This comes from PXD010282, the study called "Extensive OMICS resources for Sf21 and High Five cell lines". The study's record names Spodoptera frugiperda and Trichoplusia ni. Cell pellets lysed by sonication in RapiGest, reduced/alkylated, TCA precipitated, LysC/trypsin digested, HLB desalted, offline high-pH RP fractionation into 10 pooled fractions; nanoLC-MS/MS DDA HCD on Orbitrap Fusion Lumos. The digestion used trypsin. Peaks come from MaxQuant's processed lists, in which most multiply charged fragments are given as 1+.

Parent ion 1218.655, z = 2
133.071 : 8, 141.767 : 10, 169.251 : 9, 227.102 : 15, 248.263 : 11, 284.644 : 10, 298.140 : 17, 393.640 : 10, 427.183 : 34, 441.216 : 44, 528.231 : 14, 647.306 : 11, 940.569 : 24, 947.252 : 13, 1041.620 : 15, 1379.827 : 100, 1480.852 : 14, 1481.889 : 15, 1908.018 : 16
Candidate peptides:
1. [-17.0265]-QFISAPEAETPAAVTPNIELVKK (low, 60%)
What each peak is: 227.102 [internal PE], 298.140 [internal APE], 427.183 [internal PEAE], 441.216 [b4-H2O], 528.231 [internal PEAET], 940.569 [y8], 1041.620 [y9], 1379.827 [y13], 1480.852 [y14]